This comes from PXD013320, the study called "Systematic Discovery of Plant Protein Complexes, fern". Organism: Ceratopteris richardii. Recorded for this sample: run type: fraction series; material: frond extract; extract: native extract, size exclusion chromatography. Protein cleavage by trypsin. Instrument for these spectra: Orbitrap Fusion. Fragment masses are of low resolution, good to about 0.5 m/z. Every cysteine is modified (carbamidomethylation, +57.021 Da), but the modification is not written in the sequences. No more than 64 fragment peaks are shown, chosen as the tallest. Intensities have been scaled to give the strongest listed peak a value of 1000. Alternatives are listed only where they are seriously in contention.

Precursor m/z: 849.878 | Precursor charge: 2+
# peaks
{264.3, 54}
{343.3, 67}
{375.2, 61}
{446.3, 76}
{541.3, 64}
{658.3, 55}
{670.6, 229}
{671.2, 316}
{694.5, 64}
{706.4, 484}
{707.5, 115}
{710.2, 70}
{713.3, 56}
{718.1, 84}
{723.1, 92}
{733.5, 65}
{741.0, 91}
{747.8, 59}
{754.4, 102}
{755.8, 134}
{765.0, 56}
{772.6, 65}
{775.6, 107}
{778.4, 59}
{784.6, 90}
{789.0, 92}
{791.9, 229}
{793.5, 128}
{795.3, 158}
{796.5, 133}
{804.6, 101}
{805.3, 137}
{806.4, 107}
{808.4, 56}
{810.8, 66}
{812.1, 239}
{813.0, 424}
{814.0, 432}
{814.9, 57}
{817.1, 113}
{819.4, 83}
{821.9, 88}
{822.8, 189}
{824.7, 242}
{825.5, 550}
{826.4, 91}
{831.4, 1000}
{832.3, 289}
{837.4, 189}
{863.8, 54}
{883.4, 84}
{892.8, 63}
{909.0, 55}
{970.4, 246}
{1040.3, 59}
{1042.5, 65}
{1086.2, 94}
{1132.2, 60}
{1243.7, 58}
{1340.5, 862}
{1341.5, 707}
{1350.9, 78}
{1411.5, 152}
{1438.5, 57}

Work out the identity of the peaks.
ion	m/z
b7	658.3
y13(2+)	671.2
y14(2+)	706.4
y15(2+)	755.8
y7-H2O	778.4
y8	883.4
y9	970.4
y12	1243.7
y13	1340.5
y13 isotope	1341.5
y14	1411.5

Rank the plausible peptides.
STVAPDSASSSMSTNEK (confidence 99%)